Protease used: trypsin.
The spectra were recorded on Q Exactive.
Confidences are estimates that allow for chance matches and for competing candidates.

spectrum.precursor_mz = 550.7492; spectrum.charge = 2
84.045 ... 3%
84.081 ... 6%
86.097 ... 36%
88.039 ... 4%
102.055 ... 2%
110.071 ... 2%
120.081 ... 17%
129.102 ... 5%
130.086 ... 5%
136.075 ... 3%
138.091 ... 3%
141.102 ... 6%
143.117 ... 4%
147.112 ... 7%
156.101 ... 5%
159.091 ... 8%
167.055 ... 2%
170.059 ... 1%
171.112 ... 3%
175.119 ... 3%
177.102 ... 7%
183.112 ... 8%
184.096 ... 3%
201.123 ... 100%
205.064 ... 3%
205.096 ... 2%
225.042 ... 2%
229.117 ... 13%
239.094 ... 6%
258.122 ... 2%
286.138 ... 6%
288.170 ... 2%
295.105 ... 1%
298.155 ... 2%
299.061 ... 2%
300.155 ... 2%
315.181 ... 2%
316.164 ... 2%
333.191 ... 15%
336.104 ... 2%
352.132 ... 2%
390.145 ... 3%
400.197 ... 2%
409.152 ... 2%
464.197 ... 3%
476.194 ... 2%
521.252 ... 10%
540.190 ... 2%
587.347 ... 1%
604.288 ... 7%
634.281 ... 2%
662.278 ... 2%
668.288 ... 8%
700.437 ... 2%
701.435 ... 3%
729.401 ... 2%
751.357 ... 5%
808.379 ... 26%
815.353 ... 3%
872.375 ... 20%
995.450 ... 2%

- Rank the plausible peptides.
  DLGFM[Oxidation]GMWK
Match probability: 98%

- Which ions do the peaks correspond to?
  84.081 (immonium K-NH3) | 86.097 (immonium L/I) | 88.039 (a1) | 120.081 (immonium F) | 129.102 (y1-H2O) | 130.086 (y1-NH3) | 143.117 (internal LG-CO) | 147.112 (y1) | 159.091 (immonium W) | 171.112 (internal LG) | 177.102 (internal GF-CO) | 201.123 (a2) | 205.064 (internal M[Oxidation]G) | 205.096 (internal GF) | 229.117 (b2) | 286.138 (b3) | 315.181 (y2-H2O) | 316.164 (y2-NH3) | 333.191 (y2) | 336.104 (internal M[Oxidation]GM) | 352.132 (internal GFM[Oxidation]) | 409.152 (internal GFM[Oxidation]G) | 521.252 (y4) | 604.288 (y5-CH4SO) | 668.288 (y5) | 751.357 (y6-CH4SO) | 808.379 (y7-CH4SO) | 815.353 (y6) | 872.375 (y7)

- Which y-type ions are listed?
  y1, y2, y4, y5, y6 and y7.

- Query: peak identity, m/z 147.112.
  m/z 147.112 is labelled y1, which refers to the last residue (K), charge 1+.

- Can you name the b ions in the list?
  b2 and b3.

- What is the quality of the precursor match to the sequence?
  The error is +0.7 ppm, given a calculated m/z of 550.7488.